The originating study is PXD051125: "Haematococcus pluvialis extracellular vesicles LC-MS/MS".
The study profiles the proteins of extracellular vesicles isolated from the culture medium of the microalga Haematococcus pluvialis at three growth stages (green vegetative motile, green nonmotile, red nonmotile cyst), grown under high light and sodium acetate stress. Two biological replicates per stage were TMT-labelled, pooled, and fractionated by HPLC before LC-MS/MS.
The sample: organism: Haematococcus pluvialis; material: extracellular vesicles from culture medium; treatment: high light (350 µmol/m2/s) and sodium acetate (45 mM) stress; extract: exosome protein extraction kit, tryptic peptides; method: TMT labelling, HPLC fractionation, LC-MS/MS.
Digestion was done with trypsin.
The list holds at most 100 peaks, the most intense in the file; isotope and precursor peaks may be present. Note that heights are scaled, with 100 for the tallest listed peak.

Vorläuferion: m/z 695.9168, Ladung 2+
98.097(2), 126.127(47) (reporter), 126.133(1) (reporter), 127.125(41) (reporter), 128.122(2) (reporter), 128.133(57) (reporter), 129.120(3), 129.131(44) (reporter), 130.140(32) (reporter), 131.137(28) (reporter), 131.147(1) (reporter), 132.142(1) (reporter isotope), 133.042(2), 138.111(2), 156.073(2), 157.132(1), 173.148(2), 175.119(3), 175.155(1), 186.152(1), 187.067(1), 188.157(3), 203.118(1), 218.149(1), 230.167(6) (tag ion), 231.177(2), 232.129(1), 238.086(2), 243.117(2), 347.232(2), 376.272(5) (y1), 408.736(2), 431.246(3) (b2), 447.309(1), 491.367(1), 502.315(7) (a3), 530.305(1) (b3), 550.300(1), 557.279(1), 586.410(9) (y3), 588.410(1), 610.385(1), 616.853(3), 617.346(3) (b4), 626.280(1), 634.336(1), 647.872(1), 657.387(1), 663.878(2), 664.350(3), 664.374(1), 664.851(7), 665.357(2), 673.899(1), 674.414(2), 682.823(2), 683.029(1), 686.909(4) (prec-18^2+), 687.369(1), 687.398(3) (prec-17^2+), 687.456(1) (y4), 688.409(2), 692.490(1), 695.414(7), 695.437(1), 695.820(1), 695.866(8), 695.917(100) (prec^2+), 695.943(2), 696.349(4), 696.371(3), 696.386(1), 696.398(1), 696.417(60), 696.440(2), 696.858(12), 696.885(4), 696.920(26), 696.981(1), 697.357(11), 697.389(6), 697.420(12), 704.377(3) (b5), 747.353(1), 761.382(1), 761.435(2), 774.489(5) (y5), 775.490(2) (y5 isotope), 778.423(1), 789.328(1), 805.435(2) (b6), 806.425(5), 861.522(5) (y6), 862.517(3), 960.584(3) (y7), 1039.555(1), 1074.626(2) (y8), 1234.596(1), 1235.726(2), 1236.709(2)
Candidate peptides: {"[+229.1629]-SNVSSTPLK[+229.1629]": "99%"}
Theoretical neutral mass: 1389.8233 Da; Intensity explained: 62%; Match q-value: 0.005; Observed mass: 1389.819 Da; Specificity: one end was not made by the enzyme